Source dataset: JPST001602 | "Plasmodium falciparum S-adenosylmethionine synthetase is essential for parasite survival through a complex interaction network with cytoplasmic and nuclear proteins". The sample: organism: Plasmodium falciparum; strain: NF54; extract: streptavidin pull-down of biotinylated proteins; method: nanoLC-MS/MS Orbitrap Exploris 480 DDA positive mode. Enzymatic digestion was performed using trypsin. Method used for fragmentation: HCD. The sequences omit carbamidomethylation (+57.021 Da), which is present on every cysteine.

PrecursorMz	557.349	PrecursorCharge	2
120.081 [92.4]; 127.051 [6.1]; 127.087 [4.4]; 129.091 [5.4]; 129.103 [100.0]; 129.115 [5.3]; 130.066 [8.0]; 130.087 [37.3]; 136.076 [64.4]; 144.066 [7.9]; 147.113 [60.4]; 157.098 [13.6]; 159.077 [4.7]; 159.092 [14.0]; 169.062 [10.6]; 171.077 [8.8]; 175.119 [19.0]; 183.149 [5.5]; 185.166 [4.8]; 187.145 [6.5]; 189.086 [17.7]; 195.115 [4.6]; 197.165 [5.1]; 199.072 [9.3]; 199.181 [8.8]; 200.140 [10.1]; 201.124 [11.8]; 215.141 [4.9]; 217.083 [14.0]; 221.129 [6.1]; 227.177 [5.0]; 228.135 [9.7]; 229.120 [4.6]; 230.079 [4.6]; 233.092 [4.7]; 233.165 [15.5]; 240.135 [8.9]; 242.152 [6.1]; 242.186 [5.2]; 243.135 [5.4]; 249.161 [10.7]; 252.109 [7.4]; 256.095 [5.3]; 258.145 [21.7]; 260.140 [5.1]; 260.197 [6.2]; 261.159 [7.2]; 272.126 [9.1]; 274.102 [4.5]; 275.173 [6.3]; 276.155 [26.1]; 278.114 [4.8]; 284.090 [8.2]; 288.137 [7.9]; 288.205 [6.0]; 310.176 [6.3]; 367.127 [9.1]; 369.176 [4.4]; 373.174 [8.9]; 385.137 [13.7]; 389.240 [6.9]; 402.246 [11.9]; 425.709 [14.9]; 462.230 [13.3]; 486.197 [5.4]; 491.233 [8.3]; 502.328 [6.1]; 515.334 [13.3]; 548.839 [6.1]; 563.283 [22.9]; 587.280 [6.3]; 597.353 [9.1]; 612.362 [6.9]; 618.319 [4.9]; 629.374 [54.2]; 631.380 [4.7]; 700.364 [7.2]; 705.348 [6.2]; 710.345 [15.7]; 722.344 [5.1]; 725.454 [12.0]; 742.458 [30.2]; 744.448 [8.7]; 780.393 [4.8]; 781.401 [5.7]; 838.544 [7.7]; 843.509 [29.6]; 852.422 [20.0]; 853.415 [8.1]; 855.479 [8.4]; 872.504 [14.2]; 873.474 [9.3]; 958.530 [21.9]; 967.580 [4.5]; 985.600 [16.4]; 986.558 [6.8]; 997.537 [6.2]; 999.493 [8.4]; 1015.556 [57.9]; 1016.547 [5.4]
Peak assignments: {"147.11": "y1 +K", "276.16": "y2 +E", "389.24": "y3 +L", "502.33": "y4 +I", "744.45": "y6 +LE", "872.50": "y7 +Q", "985.60": "y8 +L", "242.19": "b2 +KL", "612.36": "b5 +QLE", "725.45": "b6 +I", "838.54": "b7 +L", "967.58": "b8 +E", "129.10": "y1-H2O", "130.09": "y1-NH3", "258.15": "y2-H2O", "855.48": "y7-NH3", "233.17": "b4-H2O++", "548.84": "p-NH3++"}
ID: KLQLEILEK (99%)
Mods: none
Calculated monoisotopic mass: 1112.6805 Da
Share of listed intensity explained: 27%
Backbone bonds with an ion: 7 of 8
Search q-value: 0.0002